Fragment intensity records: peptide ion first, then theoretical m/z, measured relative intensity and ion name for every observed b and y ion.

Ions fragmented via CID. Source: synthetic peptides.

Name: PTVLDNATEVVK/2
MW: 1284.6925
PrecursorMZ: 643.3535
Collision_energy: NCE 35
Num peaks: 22
199.108 10 b(2)
246.181 8 y(2)
298.176 21 b(3)
345.250 9 y(3)
411.260 18 b(4)
438.227 2 y(8)^2
474.292 11 y(4)
494.769 3 y(9)^2
526.287 35 b(5)
544.303 5 y(10)^2
575.340 17 y(5)
594.827 6 y(11)^2
711.367 4 b(7)
760.420 58 y(7)
812.415 2 b(8)
875.447 98 y(8)
941.457 10 b(9)
988.531 100 y(9)
1040.526 11 b(10)
1087.599 70 y(10)
1139.594 10 b(11)
1188.647 14 y(11)

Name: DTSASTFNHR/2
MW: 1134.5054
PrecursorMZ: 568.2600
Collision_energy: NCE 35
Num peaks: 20
175.119 5 y(1)
217.082 11 b(2)
304.114 6 b(3)
312.178 17 y(2)
337.672 4 y(5)^2
375.151 6 b(4)
381.188 19 y(6)^2
416.707 30 y(7)^2
426.221 32 y(3)
460.223 100 y(8)^2
462.183 7 b(5)
510.746 98 y(9)^2
573.289 18 y(4)
674.337 56 y(5)
710.299 2 b(7)
761.369 97 y(6)
824.342 1 b(8)
832.406 29 y(7)
919.438 26 y(8)
961.401 7 b(9)

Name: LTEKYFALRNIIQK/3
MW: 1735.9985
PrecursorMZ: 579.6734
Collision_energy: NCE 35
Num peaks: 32
215.139 7 b(2)
275.171 4 y(2)
318.174 3 b(5)^2
344.182 4 b(3)
386.245 3 y(6)^2
388.255 5 y(3)
391.708 3 b(6)^2
427.226 4 b(7)^2
442.787 7 y(7)^2
472.277 5 b(4)
478.306 9 y(8)^2
483.768 7 b(8)^2
501.340 5 y(4)
551.840 51 y(9)^2
561.819 31 b(9)^2
615.382 8 y(5)
618.840 12 b(10)^2
633.372 30 y(10)^2
635.340 11 b(5)
675.382 23 b(11)^2
697.419 51 y(11)^2
731.924 23 b(12)^2
761.941 100 y(12)^2
771.484 5 y(6)
782.408 9 b(6)
795.954 39 b(13)^2
812.464 36 y(13)^2
853.445 3 b(7)
884.568 3 y(7)
955.605 3 y(8)
966.529 3 b(8)
1122.631 1 b(9)

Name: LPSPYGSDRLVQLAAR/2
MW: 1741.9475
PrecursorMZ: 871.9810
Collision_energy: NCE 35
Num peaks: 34
298.176 3 b(3)
317.193 3 y(3)
395.229 1 b(4)
430.277 7 y(4)
463.798 21 y(8)^2
487.241 2 b(9)^2
521.312 4 y(9)^2
543.783 4 b(10)^2
558.336 13 y(5)
593.339 9 y(11)^2
615.314 1 b(6)
657.404 20 y(6)
674.870 6 y(12)^2
702.346 5 b(7)
713.888 4 b(13)^2
723.397 48 y(13)^2
749.407 21 b(14)^2
766.913 100 y(14)^2
770.488 42 y(7)
784.925 4 b(15)^2
815.439 23 y(15)^2
817.373 52 b(8)
926.589 55 y(8)
973.474 9 b(9)
1041.616 2 y(9)
1086.558 4 b(10)
1128.648 2 y(10)
1185.670 8 y(11)
1313.685 9 b(12)
1426.769 6 b(13)
1445.786 2 y(13)
1497.806 7 b(14)
1532.818 1 y(14)
1568.843 18 b(15)